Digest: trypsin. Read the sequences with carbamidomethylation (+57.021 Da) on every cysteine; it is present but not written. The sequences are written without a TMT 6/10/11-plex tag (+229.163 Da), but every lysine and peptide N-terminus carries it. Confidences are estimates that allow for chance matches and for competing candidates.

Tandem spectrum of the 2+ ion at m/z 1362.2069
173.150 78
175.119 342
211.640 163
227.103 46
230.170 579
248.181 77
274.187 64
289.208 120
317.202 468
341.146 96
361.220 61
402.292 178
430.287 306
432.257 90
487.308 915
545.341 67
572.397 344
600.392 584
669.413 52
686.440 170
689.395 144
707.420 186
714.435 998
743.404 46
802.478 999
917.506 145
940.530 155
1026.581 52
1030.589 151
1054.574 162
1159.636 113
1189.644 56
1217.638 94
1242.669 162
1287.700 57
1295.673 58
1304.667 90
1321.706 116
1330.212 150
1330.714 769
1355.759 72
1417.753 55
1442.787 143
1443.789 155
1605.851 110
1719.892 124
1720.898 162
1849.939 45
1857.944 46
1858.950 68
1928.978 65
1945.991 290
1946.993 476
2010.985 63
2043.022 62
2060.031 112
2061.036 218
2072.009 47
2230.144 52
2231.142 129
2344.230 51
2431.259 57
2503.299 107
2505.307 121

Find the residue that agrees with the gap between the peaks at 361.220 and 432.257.
The two peaks differ by 71.037; this matches alanine (A), residue mass 71.037.

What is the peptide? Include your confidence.
- SLGINPENYSLM(ox)EIDLGSLASVR (confidence 99%)

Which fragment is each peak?
y1 175.119
y2 274.187
y3 361.220
y4 432.257
y5 545.341
y7 689.395
y8 802.478
y9 917.506
y10 1030.589
y11 1159.636
b1 317.202
b2 430.287
b3 487.308
b4 600.392
b5 714.435
b7 940.530
b8 1054.574
b9 1217.638
b10 1304.667
b11 1417.753
y12-CH4SO 1242.669
y13-CH4SO 1355.759
y14-CH4SO 1442.787
y15-CH4SO 1605.851
y16-CH4SO 1719.892
y18-CH4SO 1945.991
y19-CH4SO 2060.031
y21-CH4SO 2230.144
b15-CH4SO 1857.944
a1 289.208
a2 402.292
a4 572.397
a5 686.440
a8 1026.581
a9 1189.644
prec-CH4SO++ 1330.212
PE internal 227.103
NPE internal 341.146
cleaved tag 230.170
y14-CH4SO 13C 1443.789
y16-CH4SO 13C 1720.898
b15-CH4SO 13C 1858.950
y18-CH4SO 13C 1946.993
y19-CH4SO 13C 2061.036
y21-CH4SO 13C 2231.142

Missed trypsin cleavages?
The peptide contains none.